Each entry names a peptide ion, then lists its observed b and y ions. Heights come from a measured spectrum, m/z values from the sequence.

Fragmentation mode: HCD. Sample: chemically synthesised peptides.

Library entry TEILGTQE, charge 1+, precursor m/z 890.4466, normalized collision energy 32
231.0975, 100 "b2"
276.1190, 25 "y2"
344.1816, 72 "b3"
377.1667, 11 "y3"
434.1881, 7 "y4"
457.2657, 9 "b4"
514.2871, 3 "b5"
547.2722, 16 "y5"
615.3348, 3 "b6"
660.3563, 4 "y6"

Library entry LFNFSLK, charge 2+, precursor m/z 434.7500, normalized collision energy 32
147.1128, 20 "y1"
260.1969, 17 "y2"
261.1598, 17 "b2"
347.2289, 33 "y3"
375.2027, 4 "b3"
494.2973, 25 "y4"
608.3402, 100 "y5"
755.4086, 99 "y6"

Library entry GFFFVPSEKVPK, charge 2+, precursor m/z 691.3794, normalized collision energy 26
147.1128, 2 "y1"
205.0972, 5 "b2"
244.1656, 27 "y2"
343.2340, 2 "y3"
352.1656, 32 "b3"
392.7318, 5 "y7(2+)"
471.3289, 1 "y4"
499.2340, 28 "b4"
515.8002, 4 "y9(2+)"
589.3344, 13 "y10(2+)"
598.3024, 15 "b5"
687.4036, 2 "y6"
784.4564, 100 "y7"
883.5247, 19 "y8"
1030.5931, 12 "y9"
1039.5248, 1 "b9"
1138.5931, 19 "b10"
1177.6616, 3 "y10"

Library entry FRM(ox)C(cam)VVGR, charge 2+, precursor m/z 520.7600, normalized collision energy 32
175.1190, 100 "y1"
232.1404, 29 "y2"
304.1768, 27 "b2"
331.2088, 27 "y3"
590.3079, 33 "y5"
710.3113, 20 "b5"
737.3433, 40 "y6"
809.3797, 26 "b6"
866.4011, 22 "b7"

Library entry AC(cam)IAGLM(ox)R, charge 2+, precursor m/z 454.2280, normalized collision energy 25
175.1190, 2 "y1"
232.0750, 91 "b2"
322.1544, 3 "y2"
338.6942, 4 "y6(2+)"
345.1591, 24 "b3"
416.1962, 5 "b4"
418.7095, 16 "y7(2+)"
435.2384, 3 "y3"
492.2599, 40 "y4"
563.2970, 100 "y5"
676.3810, 95 "y6"
836.4117, 1 "y7"

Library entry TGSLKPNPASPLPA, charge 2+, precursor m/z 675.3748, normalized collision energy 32
159.0764, 2 "b2"
187.1077, 100 "y2"
246.1084, 3 "b3"
300.1918, 1 "y3"
359.1925, 2 "b4"
397.2445, 3 "y4"
398.2216, 2 "b8(2+)"
433.7402, 2 "b9(2+)"
477.2562, 2 "b10(2+)"
484.2766, 1 "y5"
487.2875, 2 "b5"
525.7825, 4 "b11(2+)"
582.3246, 1 "b12(2+)"
584.3402, 1 "b6"
698.3832, 6 "b7"
866.4730, 5 "b9"
953.5051, 13 "b10"
1050.5579, 1 "b11"
1163.6418, 18 "b12"

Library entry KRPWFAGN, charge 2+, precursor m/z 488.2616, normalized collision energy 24
133.0608, 95 "y1"
190.0822, 90 "y2"
261.1194, 40 "y3"
285.2033, 79 "b2"
358.2056, 9 "b5(2+)"
393.7241, 62 "b6(2+)"
408.1878, 19 "y4"
422.2348, 69 "b7(2+)"
568.3354, 25 "b4"
691.3198, 89 "y6"
715.4039, 59 "b5"
786.4410, 100 "b6"
843.4624, 74 "b7"
847.4210, 15 "y7"

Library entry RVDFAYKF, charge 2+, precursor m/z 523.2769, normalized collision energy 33
166.0863, 7 "y1"
294.1812, 21 "y2"
371.2037, 24 "b3"
457.2445, 2 "y3"
518.2722, 20 "b4"
589.3093, 71 "b5"
675.3501, 1 "y5"
752.3726, 100 "b6"
880.4676, 11 "b7"

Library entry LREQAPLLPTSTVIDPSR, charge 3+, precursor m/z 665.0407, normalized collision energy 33
175.1190, 5 "y1"
299.6690, 2 "b5(2+)"
348.1954, 16 "b6(2+)"
359.2037, 100 "y3"
404.7374, 3 "b7(2+)"
461.2794, 5 "b8(2+)"
474.2307, 11 "y4"
509.8058, 2 "b9(2+)"
527.2936, 2 "b4"
536.7853, 13 "y10(2+)"
560.3297, 1 "b10(2+)"
587.3148, 40 "y5"
598.3307, 19 "b5"
686.3832, 18 "y6"
695.3835, 3 "b6"
787.4308, 15 "y7"
808.4676, 63 "b7"
874.4629, 28 "y8"
921.5516, 95 "b8"
975.5106, 16 "y9"
1072.5634, 39 "y10"
1119.6521, 2 "b10"